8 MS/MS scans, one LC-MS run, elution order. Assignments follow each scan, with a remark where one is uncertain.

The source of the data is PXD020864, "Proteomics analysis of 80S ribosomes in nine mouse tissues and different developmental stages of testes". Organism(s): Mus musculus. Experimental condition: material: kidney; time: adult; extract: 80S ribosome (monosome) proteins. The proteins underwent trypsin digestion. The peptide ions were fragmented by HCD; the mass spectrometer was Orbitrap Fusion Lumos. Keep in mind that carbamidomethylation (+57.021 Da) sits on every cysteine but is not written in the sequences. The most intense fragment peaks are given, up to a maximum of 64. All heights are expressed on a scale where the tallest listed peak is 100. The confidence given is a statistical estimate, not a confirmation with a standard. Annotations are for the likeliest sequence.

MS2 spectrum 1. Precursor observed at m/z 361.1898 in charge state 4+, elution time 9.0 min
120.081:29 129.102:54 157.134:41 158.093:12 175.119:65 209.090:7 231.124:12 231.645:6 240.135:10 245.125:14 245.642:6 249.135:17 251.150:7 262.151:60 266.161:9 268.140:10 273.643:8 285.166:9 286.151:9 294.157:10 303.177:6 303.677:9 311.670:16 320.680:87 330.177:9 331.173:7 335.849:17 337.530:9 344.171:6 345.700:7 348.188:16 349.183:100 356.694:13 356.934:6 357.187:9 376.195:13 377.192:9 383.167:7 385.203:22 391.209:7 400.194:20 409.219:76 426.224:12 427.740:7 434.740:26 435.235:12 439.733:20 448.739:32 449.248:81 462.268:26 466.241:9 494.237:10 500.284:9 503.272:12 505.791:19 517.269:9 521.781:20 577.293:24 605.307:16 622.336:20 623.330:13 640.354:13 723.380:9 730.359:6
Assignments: 175.119 y1, 262.151 y2, 409.219 y3, 273.643 y4^2, 730.359 y6, 521.781 y9^2, 348.188 y9^3, 285.166 b2, 400.194 b3, 356.694 b6^2, 448.739 b8^2, 517.269 b9^2, 158.093 y1-NH3, 245.125 y2-NH3, 391.209 y3-H2O, 268.140 b2-NH3, 383.167 b3-NH3, 439.733 b8-H2O^2, 356.934 prec-NH3^4, 120.081 immonium F, 357.187 prec-NH3^4 M+1
Proposed peptide: QRN[+0.9840]GVRPSHFSR
Confidence: probable
Also possible: Q[+0.9840]RNGVRPSHFSR - unlikely
The doubt is over which residue is modified.
Molecular formula: C60H96N24O18; Backbone bonds with an ion: 7 of 11

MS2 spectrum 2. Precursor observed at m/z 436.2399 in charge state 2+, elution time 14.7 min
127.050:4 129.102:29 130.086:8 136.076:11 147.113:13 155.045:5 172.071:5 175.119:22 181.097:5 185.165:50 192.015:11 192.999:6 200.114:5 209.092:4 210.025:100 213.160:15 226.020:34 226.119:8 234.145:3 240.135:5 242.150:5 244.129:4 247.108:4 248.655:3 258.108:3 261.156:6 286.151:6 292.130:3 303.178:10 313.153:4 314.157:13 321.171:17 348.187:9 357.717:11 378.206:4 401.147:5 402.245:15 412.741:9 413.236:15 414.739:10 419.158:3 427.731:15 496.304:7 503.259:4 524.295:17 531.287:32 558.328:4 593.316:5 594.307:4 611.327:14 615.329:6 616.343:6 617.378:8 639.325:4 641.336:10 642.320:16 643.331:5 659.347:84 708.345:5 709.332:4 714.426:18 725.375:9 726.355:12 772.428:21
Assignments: 147.113 y1, 261.156 y2, 348.187 y3, 558.328 y5, 200.114 b1, 314.157 b2, 524.295 b4, 611.327 b5, 725.375 b6, 129.102 y1-H2O, 130.086 y1-NH3, 244.129 y2-NH3, 593.316 b5-H2O, 708.345 b6-NH3, 427.731 prec-NH3^2
Proposed peptide: [+43.0058]-RNPLSNK
Confidence: likely
Also possible: none in contention

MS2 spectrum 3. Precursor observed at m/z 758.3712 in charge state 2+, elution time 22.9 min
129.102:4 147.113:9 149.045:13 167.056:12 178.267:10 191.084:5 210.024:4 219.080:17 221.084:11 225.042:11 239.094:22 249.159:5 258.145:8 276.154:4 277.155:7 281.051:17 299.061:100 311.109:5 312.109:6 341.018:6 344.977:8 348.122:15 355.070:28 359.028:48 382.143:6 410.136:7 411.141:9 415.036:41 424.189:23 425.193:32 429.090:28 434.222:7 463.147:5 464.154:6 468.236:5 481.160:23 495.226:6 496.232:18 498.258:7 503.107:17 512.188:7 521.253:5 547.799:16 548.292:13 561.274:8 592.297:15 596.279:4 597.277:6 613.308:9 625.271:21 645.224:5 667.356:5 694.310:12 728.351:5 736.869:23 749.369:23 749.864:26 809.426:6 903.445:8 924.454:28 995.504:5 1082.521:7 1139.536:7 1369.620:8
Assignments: 147.113 y1, 276.154 y2, 434.222 y4, 521.253 y5, 592.297 y6, 903.445 y9, 613.308 b6, 809.426 b8, 924.454 b9, 995.504 b10, 498.258 b10^2, 1082.521 b11, 1139.536 b12, 1369.620 b14, 129.102 y1-H2O, 258.145 y2-H2O, 596.279 b6-NH3, 561.274 b12-H2O^2, 749.369 prec-H2O^2, 749.864 prec-NH3^2
Proposed peptide: [+43.0058]-GGARVEPVDASGTEK
Confidence: unlikely
Also possible: none in contention

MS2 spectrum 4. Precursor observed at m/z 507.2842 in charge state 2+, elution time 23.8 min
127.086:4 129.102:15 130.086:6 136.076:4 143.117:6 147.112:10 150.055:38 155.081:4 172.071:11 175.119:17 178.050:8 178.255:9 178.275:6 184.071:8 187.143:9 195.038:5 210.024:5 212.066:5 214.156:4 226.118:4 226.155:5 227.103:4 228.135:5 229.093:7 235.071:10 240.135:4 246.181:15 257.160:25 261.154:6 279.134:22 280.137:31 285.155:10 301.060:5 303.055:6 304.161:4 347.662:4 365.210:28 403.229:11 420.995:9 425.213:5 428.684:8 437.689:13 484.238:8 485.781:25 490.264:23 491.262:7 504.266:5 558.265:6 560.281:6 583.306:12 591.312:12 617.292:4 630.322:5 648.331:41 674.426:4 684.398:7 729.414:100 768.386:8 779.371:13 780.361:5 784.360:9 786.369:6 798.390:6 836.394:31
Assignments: 147.112 y1, 246.181 y2, 504.266 y4, 729.414 y6, 365.210 y6^2, 172.071 b2, 285.155 b3, 768.386 b7, 129.102 y1-H2O, 130.086 y1-NH3, 257.160 a3, 484.238 PKEE internal, 583.306 PKEEV internal
Proposed peptide: [+43.0058]-AGIPKEEVK
Confidence: likely
Also possible: none in contention

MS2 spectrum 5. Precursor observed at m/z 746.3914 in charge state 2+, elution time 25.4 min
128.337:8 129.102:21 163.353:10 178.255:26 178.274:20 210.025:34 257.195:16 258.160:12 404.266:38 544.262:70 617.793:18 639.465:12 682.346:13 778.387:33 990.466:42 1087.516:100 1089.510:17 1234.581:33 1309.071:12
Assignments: 778.387 y8, 990.466 y10, 1087.516 y11, 544.262 y11^2, 1234.581 y12, 617.793 y12^2, 257.195 b2, 404.266 b3
Proposed peptide: KKFPPDGSAPYGAR picked at isotope +1
Confidence: probable
Also possible: none in contention
Molecular formula: C68H103N19O19; Backbone bonds with an ion: 4 of 13

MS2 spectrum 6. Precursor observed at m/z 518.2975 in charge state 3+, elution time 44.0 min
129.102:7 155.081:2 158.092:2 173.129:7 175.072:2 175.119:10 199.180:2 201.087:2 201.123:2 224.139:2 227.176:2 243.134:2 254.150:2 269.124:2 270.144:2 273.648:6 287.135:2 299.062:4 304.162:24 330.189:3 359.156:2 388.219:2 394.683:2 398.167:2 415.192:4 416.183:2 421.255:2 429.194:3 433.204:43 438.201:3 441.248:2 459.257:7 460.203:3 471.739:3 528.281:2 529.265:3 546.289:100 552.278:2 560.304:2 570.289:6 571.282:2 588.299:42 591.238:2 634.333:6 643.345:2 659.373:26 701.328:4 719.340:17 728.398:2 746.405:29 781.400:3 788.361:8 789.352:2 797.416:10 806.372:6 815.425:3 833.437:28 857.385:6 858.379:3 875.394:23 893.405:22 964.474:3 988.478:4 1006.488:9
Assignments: -
Proposed peptide: not identified

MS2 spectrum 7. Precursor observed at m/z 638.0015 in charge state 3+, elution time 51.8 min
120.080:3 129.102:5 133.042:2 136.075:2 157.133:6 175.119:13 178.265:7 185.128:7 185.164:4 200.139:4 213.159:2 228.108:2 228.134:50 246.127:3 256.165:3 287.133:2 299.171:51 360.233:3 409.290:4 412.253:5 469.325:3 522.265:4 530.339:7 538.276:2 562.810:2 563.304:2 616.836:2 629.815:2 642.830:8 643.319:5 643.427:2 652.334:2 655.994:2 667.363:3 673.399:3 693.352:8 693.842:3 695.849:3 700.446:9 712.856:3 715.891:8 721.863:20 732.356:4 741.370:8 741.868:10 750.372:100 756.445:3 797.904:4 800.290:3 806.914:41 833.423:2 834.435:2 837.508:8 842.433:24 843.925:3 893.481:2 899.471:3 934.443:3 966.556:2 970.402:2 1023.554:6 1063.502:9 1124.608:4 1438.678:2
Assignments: 175.119 y1, 1124.608 y9, 562.810 y9^2, 185.128 b2, 412.253 b5, 693.352 b13^2, 721.863 b14^2, 712.856 b14-H2O^2, 157.133 a2, 133.042 immonium C(cam)
Proposed peptide: IALGGVCDQSDIRGHRR picked at isotope +2
Confidence: possible
Also possible: none in contention

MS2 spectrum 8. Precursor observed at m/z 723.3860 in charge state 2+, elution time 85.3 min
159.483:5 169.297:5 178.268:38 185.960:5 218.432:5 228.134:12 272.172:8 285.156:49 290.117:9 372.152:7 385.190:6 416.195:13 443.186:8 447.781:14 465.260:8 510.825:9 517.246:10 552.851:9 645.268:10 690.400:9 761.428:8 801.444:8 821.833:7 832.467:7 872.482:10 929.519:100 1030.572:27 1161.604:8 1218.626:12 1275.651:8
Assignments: 272.172 y2, 690.400 y6, 761.428 y7, 832.467 y8, 929.519 y9, 465.260 y9^2, 1030.572 y10, 1161.604 y11, 1218.626 y12, 228.134 b2, 285.156 b3, 416.195 b4, 517.246 b5, 290.117 GMT internal
Proposed peptide: [+43.0058]-ALGMTPAAFSALPR
Confidence: probable
Also possible: none in contention
Molecular formula: C64H104N18O18S; Backbone bonds with an ion: 8 of 13